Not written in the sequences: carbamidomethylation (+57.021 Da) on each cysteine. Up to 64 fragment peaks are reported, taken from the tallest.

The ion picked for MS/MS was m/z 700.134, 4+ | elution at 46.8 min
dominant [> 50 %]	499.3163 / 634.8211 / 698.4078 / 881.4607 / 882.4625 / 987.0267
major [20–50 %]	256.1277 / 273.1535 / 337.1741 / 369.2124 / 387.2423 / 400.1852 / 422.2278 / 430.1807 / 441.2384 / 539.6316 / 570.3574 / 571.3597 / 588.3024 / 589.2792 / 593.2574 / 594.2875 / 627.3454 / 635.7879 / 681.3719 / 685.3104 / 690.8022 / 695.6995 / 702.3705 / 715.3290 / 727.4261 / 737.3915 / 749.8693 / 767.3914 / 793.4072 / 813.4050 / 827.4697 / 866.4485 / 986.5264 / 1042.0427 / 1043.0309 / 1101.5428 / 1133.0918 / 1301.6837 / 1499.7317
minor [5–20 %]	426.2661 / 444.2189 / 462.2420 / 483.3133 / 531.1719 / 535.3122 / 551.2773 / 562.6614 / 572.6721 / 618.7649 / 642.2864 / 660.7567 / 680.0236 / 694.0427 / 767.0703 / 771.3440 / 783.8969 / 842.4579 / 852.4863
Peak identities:
m/z 767.3914: y7
m/z 866.4485: y8 +V
m/z 881.4607: y16 2+
m/z 986.5264: y18 2+ +PL
m/z 767.0703: y21 3+ +AQQ
m/z 842.4579: y23 3+ +LL
m/z 273.1535: b2 +TK(+43.01)
m/z 499.3163: b4 +LL
m/z 570.3574: b5 +A
m/z 698.4078: b6 +Q
m/z 1042.0427: y19-NH3 2+
m/z 256.1277: b2-NH3
m/z 369.2124: b3-NH3
m/z 426.2661: LLAQ internal
m/z 441.2384: LAQQ internal
m/z 462.2420: PVHQ internal
Proposed sequence: TK(+43.01)LLAQQPLPVHQPHSLVSEGFTVK
Reliability: unlikely, 35%
Competing matches: none of these, likely, 65%

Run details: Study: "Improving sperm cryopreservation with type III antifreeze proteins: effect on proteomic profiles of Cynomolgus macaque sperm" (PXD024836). The sample: organism: Macaca fascicularis; material: sperm. The proteins were cleaved with trypsin. The experiment used timsTOF Pro as its mass spectrometer.